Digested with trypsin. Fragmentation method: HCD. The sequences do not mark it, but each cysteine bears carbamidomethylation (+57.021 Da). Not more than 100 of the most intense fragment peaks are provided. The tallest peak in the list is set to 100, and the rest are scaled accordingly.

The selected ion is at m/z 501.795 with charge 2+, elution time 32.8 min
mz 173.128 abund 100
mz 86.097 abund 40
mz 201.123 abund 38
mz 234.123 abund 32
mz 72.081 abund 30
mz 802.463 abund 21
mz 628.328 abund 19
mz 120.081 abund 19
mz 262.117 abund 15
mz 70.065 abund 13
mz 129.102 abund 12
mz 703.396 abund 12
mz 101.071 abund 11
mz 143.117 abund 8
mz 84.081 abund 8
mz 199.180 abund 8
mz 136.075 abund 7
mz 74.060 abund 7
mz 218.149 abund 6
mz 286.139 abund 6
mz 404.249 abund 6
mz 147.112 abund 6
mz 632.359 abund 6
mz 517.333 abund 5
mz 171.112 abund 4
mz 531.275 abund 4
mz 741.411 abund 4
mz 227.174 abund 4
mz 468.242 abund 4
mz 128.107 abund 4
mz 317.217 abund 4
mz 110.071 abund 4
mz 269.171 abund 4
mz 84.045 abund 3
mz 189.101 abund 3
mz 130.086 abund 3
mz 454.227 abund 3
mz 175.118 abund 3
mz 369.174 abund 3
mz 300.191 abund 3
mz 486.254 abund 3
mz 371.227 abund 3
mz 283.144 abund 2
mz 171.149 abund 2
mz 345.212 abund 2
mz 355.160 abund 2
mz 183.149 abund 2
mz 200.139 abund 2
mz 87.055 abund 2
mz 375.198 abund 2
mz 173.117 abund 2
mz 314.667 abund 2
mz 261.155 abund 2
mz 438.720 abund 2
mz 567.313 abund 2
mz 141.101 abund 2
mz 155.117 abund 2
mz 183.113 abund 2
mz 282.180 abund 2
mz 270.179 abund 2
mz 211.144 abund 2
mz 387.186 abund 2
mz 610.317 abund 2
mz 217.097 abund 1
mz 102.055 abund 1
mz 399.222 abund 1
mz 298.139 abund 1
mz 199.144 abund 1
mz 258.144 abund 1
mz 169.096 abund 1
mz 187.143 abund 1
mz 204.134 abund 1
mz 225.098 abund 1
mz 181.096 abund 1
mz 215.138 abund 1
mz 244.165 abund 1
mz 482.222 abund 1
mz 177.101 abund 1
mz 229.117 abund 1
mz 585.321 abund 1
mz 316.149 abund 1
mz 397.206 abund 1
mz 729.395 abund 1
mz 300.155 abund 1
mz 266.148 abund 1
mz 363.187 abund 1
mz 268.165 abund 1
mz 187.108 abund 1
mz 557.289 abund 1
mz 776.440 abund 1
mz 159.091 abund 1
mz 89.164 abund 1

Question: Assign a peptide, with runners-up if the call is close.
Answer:
* TVVADISVAK (confident, 99%)

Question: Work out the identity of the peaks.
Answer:
- 72.081: Imm-V
- 74.060: a1
- 84.081: Imm-K-NH3
- 86.097: Imm-L/I
- 129.102: y1-H2O
- 130.086: y1-NH3
- 143.117: int VA-CO
- 147.112: y1
- 169.096: int SV-H2O
- 171.112: int VA
- 171.149: int VV-CO
- 173.128: a2
- 183.113: b2-H2O
- 187.108: int SV
- 199.144: int VV
- 200.139: y2-H2O
- 201.123: b2
- 218.149: y2
- 229.117: int DI
- 258.144: int SVA
- 270.179: int VVA
- 282.180: b3-H2O
- 286.139: int VAD
- 298.139: int DIS-H2O
- 300.155: int ADI
- 300.191: b3
- 316.149: int DIS
- 317.217: y3
- 371.227: b4
- 387.186: int ADIS
- 399.222: int VADI
- 404.249: y4
- 468.242: b5-H2O
- 486.254: b5
- 517.333: y5
- 632.359: y6
- 703.396: y7
- 802.463: y8

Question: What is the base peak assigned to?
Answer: m/z 173.128 corresponds to a2, i.e. the first 2 residues (TV), charge 1+, minus CO.

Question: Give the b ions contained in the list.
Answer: b2, b3, b4 and b5.